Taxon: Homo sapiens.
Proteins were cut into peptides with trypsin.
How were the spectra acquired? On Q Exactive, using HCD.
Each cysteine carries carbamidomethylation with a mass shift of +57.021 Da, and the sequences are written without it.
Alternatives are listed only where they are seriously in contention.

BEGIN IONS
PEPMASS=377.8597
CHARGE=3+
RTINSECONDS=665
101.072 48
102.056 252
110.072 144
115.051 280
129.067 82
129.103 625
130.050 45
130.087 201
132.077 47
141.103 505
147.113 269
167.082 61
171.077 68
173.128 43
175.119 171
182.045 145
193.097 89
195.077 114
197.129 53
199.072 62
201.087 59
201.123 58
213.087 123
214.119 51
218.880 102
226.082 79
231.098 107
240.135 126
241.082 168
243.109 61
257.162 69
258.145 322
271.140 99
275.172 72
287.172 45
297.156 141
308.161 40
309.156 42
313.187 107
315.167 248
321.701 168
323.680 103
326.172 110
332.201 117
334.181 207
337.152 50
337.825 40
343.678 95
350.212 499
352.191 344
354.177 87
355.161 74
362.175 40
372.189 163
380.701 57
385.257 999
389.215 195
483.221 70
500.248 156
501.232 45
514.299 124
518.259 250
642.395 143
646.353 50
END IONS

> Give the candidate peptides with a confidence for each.
EEIK[GG]ENQK
Estimated confidence: 0.99

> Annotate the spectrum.
147.11 [y1], 275.17 [y2], 389.22 [y3], 518.26 [y4], 380.70 [y5 2+], 129.10 [y1-H2O], 130.09 [y1-NH3], 257.16 [y2-H2O], 258.15 [y2-NH3], 500.25 [y4-H2O], 501.23 [y4-NH3], 241.08 [b2-H2O], 102.06 [a1], 231.10 [a2], 101.07 [imm Q]

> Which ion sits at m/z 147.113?
m/z 147.113 is y1: the last residue (K), charge 1+.

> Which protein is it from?
UDP-glucose:glycoprotein glucosyltransferase 2 (UGGT2, Q9NYU1), residues 357 to 364.

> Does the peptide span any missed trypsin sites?
Zero missed sites.

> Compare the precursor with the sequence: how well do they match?
+0.4 ppm, based on a calculated m/z of 377.8595.